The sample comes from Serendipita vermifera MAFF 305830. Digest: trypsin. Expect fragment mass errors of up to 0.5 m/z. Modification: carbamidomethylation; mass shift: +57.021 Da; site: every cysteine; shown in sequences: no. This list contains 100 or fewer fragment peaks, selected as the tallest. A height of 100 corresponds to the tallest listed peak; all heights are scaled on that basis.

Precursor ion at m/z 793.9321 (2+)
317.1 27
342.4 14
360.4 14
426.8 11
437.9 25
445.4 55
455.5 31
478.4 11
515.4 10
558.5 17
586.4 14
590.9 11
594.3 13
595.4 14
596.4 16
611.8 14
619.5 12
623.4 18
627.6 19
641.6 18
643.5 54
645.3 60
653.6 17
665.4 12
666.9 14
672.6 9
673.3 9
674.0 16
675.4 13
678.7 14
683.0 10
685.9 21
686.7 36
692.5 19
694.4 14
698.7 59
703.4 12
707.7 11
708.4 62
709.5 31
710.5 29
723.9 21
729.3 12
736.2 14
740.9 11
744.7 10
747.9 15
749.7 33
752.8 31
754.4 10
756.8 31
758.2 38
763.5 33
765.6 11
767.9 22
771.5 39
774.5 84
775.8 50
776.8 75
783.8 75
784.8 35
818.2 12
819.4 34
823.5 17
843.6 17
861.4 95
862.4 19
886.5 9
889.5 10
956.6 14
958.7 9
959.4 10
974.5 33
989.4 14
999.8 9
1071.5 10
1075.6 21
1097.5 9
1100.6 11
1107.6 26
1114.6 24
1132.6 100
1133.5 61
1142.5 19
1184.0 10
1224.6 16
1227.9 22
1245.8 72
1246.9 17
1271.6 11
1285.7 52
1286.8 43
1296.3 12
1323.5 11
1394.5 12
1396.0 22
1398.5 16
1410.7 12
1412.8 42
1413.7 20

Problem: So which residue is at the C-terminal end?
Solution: R, that is, arginine.

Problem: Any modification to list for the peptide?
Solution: No modifications to list.

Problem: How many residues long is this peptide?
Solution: Residues: 15.

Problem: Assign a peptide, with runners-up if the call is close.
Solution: {"VNQIGTISESIQAAR": "high"}

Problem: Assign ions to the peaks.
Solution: 317.1 [y3], 342.4 [b3], 445.4 [y4], 455.5 [b4], 558.5 [y5], 595.4 [b6-H2O], 596.4 [b6-NH3], 623.4 [y12++], 645.3 [y6], 774.5 [y7], 861.4 [y8], 862.4 [y8 M+1], 974.5 [y9], 1075.6 [y10], 1114.6 [y11-H2O or a11], 1132.6 [y11], 1133.5 [y11 M+1], 1142.5 [b11], 1245.8 [y12], 1246.9 [y12 M+1], 1412.8 [b14], 1413.7 [b14 M+1]

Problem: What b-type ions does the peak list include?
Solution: b3, b4, b11 and b14.

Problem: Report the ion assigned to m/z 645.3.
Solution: mz=645.3; ion=y6; description=the last 6 residues (SIQAAR), charge 1+

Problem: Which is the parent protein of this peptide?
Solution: phosphopyruvate hydratase (M408DRAFT_9009, A0A0C3B9L0), residues 349 to 363.